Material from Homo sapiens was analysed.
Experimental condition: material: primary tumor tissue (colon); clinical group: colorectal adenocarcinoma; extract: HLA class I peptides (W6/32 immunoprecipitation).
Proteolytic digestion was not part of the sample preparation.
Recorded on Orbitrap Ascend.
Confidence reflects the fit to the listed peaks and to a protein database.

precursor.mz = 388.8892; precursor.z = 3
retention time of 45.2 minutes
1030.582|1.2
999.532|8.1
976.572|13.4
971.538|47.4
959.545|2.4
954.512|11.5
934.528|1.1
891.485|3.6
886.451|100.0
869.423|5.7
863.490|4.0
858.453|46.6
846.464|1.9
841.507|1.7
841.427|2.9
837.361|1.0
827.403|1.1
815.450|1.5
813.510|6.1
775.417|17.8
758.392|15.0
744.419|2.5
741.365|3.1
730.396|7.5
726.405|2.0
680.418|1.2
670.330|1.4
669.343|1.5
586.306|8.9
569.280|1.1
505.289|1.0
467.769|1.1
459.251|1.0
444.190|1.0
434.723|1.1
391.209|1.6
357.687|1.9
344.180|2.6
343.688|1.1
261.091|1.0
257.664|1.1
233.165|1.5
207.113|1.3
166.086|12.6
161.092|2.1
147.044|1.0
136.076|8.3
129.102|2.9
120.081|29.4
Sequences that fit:
* YARPKQFIAA	90%
Modifications: none | Formula: C55H85N15O13 | Monoisotopic mass: 1163.6451 Da | Error: +0.6 ppm | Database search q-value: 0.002 | Protein: Palladin (PALLD, Q8WX93) | Organism: Homo sapiens | Order not shown by the fragments: Y1-R3, P4-Q6
What each peak is: 120.08 -> Imm-F; 136.08 -> Imm-Y; 863.49 -> a7; 891.49 -> b7; 744.42 -> b6; 161.09 -> y2; 726.41 -> b6-H2O; 391.21 -> b3; 207.11 -> a2
Further peaks fit a co-eluting peptide: RSARDTAQIF (3+, m/z 388.88): 166.09 -> y1; 586.31 -> b5; 758.39 -> b7; 886.45 -> b8; 999.53 -> b9